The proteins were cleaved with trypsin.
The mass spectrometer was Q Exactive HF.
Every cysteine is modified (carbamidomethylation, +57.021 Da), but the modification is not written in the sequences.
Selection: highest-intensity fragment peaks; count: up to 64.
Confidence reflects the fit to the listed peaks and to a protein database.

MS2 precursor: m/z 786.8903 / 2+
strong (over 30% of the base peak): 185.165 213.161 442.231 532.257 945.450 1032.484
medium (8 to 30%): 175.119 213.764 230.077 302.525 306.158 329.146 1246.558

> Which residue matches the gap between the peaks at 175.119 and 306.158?
The gap is 131.039, which matches methionine (M), residue mass 131.040.

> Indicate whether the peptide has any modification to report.
No, nothing to report.

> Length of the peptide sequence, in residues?
Its length is 15 residues.

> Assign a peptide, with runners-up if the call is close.
IVNDVSGGLADPEMR
How sure: confident
Alternatives: none in contention

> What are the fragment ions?
175.119 (y1), 185.165 (a2), 213.161 (b2), 230.077 (int ND), 306.158 (y2), 329.146 (int VND), 442.231 (b4), 532.257 (y4), 945.450 (y9), 1032.484 (y10)

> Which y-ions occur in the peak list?
y1, y2, y4, y9 and y10.

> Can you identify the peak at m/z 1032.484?
At m/z 1032.484: y10, corresponding to the last 10 residues (SGGLADPEMR), charge 1+.

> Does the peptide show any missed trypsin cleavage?
No.